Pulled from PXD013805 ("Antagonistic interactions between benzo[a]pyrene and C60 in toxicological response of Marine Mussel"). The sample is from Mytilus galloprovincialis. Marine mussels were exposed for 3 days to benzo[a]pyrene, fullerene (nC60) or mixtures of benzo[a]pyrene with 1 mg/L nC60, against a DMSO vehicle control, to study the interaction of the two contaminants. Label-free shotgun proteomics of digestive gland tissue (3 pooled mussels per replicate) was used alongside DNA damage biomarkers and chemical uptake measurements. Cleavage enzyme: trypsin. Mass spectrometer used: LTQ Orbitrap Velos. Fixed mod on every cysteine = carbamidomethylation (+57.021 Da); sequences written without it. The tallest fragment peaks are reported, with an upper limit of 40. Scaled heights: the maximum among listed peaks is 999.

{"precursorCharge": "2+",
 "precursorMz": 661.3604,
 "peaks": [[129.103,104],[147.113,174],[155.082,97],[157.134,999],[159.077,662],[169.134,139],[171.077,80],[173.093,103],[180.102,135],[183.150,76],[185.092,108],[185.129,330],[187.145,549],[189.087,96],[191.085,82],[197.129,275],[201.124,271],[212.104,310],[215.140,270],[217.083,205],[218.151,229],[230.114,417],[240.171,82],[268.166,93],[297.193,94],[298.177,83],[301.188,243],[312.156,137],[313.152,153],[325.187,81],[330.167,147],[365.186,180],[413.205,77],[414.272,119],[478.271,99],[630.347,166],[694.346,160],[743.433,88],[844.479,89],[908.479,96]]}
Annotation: 157.13 = a2, 230.11 = int. TGA, 185.13 = b2, 212.10 = int. TGA-H2O, 201.12 = y2-NH3, 301.19 = y3-CH4SO, 218.15 = y2, 365.19 = y3, 147.11 = y1, 630.35 = y6-CH4SO, 694.35 = y6, 330.17 = int. LTD, 312.16 = int. LTD-H2O, 414.27 = y4-CH4SO, 129.10 = y1-H2O, 478.27 = y4, 908.48 = y8, 268.17 = b3-H2O, 844.48 = y8-CH4SO, 743.43 = y7-CH4SO, 325.19 = b4-H2O
Likeliest peptide: AITGATLTDIM[+15.9949]AK
Assignment confidence: 0.99
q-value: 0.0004
Protein's organism: Mytilus galloprovincialis
Residues whose order the peaks leave open: A1-I2, T3-A5, T6-L7, T8-D9